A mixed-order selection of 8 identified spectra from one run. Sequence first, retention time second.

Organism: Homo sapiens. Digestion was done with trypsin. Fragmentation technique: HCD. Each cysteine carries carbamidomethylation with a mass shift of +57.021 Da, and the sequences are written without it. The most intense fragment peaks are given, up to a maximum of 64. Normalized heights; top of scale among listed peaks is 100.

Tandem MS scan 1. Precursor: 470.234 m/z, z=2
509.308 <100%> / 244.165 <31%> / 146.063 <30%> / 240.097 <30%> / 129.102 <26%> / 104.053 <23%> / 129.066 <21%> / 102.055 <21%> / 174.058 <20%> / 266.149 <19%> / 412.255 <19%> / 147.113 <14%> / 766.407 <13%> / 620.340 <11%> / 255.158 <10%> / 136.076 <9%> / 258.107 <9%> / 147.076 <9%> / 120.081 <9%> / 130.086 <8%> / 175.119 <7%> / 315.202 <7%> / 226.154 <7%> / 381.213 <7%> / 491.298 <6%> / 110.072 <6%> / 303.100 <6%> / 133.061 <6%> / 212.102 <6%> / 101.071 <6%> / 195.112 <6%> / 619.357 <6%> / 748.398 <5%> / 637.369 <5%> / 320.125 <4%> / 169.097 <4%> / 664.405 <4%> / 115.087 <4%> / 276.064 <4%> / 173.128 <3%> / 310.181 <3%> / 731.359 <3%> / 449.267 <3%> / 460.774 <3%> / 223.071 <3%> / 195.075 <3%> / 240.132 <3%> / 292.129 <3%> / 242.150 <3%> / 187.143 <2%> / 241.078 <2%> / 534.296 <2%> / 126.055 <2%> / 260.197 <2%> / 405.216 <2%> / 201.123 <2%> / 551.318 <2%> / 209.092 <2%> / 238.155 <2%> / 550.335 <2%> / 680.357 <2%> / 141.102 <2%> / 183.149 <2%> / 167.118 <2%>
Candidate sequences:
- [+42.0106]-MEQPPAPK: 99%
What each peak is: 147.113 is y1 | 244.165 is y2 | 315.202 is y3 | 412.255 is y4 | 509.308 is y5 | 255.158 is y5++ | 637.369 is y6 | 766.407 is y7 | 174.058 is b1 | 303.100 is b2 | 129.102 is y1-H2O | 130.086 is y1-NH3 | 226.154 is y2-H2O | 620.340 is y6-NH3 | 748.398 is y7-H2O | 146.063 is a1 | 141.102 is int PA-CO | 167.118 is int PP-CO | 169.097 is int PA | 195.112 is int PP | 240.097 is int EQ-H2O | 258.107 is int EQ | 266.149 is int PPA | 101.071 is Imm-Q | 102.055 is Imm-E | 104.053 is Imm-M
Retention time: 75.5 min

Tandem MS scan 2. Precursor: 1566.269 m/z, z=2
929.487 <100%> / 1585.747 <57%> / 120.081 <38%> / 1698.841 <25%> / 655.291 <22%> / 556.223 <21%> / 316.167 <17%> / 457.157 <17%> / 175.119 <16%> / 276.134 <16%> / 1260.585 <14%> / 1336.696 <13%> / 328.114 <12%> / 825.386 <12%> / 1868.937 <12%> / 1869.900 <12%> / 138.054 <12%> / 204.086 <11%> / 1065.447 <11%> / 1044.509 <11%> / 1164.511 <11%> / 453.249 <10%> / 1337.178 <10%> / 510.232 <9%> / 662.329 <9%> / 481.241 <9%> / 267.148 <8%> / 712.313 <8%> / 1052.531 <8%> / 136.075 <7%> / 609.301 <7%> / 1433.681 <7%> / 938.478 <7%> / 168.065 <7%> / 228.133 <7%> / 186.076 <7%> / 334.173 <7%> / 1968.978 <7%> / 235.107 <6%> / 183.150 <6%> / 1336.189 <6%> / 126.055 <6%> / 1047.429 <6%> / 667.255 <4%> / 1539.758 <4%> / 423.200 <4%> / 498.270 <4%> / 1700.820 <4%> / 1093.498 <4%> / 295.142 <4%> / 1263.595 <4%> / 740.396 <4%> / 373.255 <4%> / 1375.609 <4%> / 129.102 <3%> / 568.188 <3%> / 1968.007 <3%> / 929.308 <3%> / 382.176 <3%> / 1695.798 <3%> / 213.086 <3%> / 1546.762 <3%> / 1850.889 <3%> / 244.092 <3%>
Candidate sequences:
- VSFFQPDDEVVGILPLDSEDPGLCEVVR: 99%
What each peak is: 175.119 is y1 | 373.255 is y3 | 662.329 is y5 | 929.487 is y8 | 1044.509 is y9 | 1260.585 is y11 | 1375.609 is y12 | 1585.747 is y14 | 1698.841 is y15 | 1868.937 is y17 | 1968.007 is y18 | 334.173 is b3 | 481.241 is b4 | 609.301 is b5 | 1065.447 is b9 | 1164.511 is b10 | 1263.595 is b11 | 1433.681 is b13 | 1546.762 is b14 | 316.167 is b3-H2O | 1047.429 is b9-H2O | 453.249 is a4 | 213.086 is int PD | 235.107 is int SF | 267.148 is int FF-CO | 276.134 is int FQ | 295.142 is int FF | 328.114 is int PDD | 382.176 is int SFF | 423.200 is int FFQ | 457.157 is int PDDE | 510.232 is int SFFQ | 556.223 is int PDDEV | 655.291 is int PDDEVV | 120.081 is Imm-F
Retention time: 244.9 min

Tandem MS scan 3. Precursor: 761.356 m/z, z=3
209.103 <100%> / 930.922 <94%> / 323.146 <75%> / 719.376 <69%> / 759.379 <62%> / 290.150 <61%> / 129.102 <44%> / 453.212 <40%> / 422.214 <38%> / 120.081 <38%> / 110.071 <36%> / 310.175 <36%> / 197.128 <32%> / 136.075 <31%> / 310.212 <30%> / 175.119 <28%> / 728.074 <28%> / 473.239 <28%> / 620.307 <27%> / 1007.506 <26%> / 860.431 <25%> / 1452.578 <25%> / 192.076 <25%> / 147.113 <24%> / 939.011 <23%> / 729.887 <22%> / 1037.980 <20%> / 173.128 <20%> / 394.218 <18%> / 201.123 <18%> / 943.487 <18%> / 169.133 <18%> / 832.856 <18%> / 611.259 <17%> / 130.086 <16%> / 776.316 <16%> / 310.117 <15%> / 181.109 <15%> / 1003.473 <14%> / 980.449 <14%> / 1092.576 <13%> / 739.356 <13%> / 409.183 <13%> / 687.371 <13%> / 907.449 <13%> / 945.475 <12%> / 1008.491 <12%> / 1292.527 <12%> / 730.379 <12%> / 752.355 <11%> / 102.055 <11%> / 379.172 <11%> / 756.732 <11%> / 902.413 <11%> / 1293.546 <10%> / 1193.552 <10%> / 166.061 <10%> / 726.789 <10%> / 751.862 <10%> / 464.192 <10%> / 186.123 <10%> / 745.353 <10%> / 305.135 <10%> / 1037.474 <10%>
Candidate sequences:
- AHNVPVLVCCETYKFCER: 99%
What each peak is: 175.119 is y1 | 464.192 is y3 | 611.259 is y4 | 739.356 is y5 | 902.413 is y6 | 1003.473 is y7 | 1292.527 is y9 | 1452.578 is y10 | 726.789 is y10++ | 776.316 is y11++ | 832.856 is y12++ | 930.922 is y14++ | 980.449 is y15++ | 1037.474 is y16++ | 209.103 is b2 | 323.146 is b3 | 422.214 is b4 | 305.135 is b3-H2O | 181.109 is a2 | 394.218 is a4 | 169.133 is int VP-CO | 197.128 is int VP | 310.212 is int PVL | 102.055 is Imm-E | 110.071 is Imm-H | 120.081 is Imm-F | 136.075 is Imm-Y | 1037.980 is y16++ M+1
Retention time: 136.5 min

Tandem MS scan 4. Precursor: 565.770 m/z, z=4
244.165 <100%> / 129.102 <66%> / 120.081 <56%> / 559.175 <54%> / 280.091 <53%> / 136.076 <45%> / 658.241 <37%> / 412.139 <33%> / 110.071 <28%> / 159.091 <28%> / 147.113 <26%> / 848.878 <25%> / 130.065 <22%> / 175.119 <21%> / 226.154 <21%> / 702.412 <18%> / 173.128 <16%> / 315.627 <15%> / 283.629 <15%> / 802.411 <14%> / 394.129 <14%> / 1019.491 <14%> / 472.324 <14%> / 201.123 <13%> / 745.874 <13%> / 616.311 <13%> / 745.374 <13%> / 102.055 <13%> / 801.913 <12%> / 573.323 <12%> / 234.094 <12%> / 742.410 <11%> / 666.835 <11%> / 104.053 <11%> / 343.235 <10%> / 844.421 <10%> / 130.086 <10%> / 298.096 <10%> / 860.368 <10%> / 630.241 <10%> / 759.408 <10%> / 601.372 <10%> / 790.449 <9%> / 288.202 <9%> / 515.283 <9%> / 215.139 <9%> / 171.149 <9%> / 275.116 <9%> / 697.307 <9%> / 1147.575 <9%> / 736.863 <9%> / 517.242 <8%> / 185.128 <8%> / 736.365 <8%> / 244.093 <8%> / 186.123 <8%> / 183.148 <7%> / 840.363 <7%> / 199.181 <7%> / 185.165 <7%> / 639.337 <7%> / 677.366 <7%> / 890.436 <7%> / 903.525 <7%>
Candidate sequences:
- HCNM[+15.9949]VLENVKEMWTEVPK: 99%
What each peak is: 147.113 is y1 | 244.165 is y2 | 343.235 is y3 | 573.323 is y5 | 759.408 is y6 | 890.436 is y7 | 1019.491 is y8 | 1147.575 is y9 | 745.374 is y12++ | 801.913 is y13++ | 298.096 is b2 | 412.139 is b3 | 559.175 is b4 | 280.091 is b4++ | 658.241 is b5 | 129.102 is y1-H2O | 130.086 is y1-NH3 | 226.154 is y2-H2O | 736.365 is y12-H2O++ | 736.863 is y12-NH3++ | 394.129 is b3-H2O | 244.093 is int EN | 102.055 is Imm-E | 104.053 is Imm-M | 110.071 is Imm-H | 159.091 is Imm-W | 745.874 is y12++ M+1 | 802.411 is y13++ M+1
Retention time: 192.8 min

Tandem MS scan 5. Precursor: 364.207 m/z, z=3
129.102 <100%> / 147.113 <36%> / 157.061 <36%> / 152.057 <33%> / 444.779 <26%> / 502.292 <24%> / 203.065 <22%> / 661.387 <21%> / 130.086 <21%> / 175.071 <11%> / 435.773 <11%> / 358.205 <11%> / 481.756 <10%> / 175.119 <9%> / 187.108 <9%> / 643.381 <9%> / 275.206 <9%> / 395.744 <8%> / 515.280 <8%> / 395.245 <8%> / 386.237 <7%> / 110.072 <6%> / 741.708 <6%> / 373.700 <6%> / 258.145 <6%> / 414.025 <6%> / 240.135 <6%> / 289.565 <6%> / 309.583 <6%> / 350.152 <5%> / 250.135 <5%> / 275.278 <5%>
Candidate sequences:
- SDVKKEEKK: 99%
What each peak is: 147.113 is y1 | 275.206 is y2 | 661.387 is y5 | 395.245 is y6++ | 444.779 is y7++ | 502.292 is y8++ | 203.065 is b2 | 129.102 is y1-H2O | 130.086 is y1-NH3 | 386.237 is y3-H2O | 515.280 is y4-H2O | 258.145 is y4-H2O++ | 643.381 is y5-H2O | 435.773 is y7-H2O++ | 175.071 is a2 | 358.205 is parent-H2O+++
Retention time: 6.9 min

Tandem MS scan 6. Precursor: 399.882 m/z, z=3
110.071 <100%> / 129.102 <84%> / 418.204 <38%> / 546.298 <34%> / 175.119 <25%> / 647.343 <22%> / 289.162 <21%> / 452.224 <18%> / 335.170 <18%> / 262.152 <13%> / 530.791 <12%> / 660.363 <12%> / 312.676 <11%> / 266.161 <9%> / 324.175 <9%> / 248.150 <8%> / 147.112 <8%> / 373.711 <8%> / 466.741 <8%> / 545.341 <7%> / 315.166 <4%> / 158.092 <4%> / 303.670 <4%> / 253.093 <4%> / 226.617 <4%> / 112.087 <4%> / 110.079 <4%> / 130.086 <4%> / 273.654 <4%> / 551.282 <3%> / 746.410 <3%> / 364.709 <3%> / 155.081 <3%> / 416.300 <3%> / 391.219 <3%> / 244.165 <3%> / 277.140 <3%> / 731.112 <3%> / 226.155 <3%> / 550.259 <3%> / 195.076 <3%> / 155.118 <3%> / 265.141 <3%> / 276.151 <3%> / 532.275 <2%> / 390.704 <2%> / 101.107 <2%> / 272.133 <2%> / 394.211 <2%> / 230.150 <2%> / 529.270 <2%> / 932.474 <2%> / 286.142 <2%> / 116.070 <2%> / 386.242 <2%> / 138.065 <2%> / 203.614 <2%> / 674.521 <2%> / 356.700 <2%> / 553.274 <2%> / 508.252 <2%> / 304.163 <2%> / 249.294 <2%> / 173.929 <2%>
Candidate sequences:
- HKADVTKENR: 99%
What each peak is: 175.119 is y1 | 289.162 is y2 | 418.204 is y3 | 546.298 is y4 | 273.654 is y4++ | 647.343 is y5 | 324.175 is y5++ | 746.410 is y6 | 373.711 is y6++ | 932.474 is y8 | 466.741 is y8++ | 530.791 is y9++ | 266.161 is b2 | 452.224 is b4 | 226.617 is b4++ | 276.151 is b5++ | 158.092 is y1-NH3 | 272.133 is y2-NH3 | 529.270 is y4-NH3 | 265.141 is y4-NH3++ | 364.709 is y6-H2O++ | 248.150 is b2-H2O | 394.211 is parent-NH3+++ | 230.150 is int TK | 286.142 is int ADV | 315.166 is int KAD | 101.107 is Imm-K | 110.071 is Imm-H | 112.087 is Imm-R-NH3
Retention time: 12.5 min

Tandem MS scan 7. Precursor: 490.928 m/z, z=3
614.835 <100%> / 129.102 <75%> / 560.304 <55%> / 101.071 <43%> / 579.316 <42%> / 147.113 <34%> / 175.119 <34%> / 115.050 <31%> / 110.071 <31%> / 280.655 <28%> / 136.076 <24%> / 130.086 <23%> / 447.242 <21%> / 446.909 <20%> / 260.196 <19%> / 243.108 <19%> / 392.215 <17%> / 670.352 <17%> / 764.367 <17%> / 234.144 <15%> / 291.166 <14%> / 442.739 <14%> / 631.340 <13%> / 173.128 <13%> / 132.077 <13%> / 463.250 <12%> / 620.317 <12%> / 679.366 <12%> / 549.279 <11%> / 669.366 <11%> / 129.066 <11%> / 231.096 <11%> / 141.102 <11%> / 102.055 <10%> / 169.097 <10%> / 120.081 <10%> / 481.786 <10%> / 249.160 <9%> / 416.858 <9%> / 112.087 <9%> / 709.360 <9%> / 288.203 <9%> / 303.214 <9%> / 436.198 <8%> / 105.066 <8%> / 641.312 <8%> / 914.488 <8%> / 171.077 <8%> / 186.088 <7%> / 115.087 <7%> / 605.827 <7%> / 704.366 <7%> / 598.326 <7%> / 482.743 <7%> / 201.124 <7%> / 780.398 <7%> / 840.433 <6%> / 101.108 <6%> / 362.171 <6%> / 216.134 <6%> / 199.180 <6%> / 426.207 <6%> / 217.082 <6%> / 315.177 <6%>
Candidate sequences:
- GGQASRPSVAPATGSK: 99%
What each peak is: 147.113 is y1 | 234.144 is y2 | 291.166 is y3 | 392.215 is y4 | 463.250 is y5 | 560.304 is y6 | 280.655 is y6++ | 631.340 is y7 | 914.488 is y10 | 579.316 is y12++ | 614.835 is y13++ | 115.050 is b2 | 243.108 is b3 | 840.433 is b9 | 129.102 is y1-H2O | 130.086 is y1-NH3 | 216.134 is y2-H2O | 605.827 is y13-H2O++ | 670.352 is y14-NH3++ | 141.102 is int AP-CO | 169.097 is int AP | 186.088 is int GQ | 315.177 is int ASR | 101.071 is Imm-Q | 101.108 is Imm-K | 112.087 is Imm-R-NH3
Retention time: 32.6 min

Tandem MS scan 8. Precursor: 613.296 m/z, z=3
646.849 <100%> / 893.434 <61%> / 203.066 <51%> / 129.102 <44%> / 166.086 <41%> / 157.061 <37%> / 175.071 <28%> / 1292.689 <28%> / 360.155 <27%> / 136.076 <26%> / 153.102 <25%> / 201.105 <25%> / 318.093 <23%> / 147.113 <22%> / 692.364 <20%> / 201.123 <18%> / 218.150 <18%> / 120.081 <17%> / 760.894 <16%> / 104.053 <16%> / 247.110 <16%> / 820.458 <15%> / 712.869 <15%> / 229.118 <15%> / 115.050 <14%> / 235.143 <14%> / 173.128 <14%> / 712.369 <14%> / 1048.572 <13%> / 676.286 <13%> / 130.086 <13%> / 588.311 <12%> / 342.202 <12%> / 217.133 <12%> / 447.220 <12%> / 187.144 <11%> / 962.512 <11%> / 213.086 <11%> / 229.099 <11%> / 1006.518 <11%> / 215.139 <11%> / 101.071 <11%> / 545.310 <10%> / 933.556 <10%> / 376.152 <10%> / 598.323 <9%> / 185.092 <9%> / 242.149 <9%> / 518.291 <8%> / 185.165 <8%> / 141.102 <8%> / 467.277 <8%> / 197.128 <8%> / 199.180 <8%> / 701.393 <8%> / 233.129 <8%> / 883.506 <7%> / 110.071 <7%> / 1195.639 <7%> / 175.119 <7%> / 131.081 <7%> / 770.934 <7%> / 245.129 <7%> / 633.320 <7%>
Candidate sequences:
- SDDPMPFDIKAEMTLK: 99%
What each peak is: 147.113 is y1 | 692.364 is y6 | 820.458 is y7 | 467.277 is y8++ | 1048.572 is y9 | 1195.639 is y10 | 598.323 is y10++ | 1292.689 is y11 | 646.849 is y11++ | 712.369 is y12++ | 760.894 is y13++ | 203.066 is b2 | 318.093 is b3 | 129.102 is y1-H2O | 130.086 is y1-NH3 | 175.071 is a2 | 360.155 is int PFD | 104.053 is Imm-M | 120.081 is Imm-F | 712.869 is y12++ M+1
Retention time: 198.2 min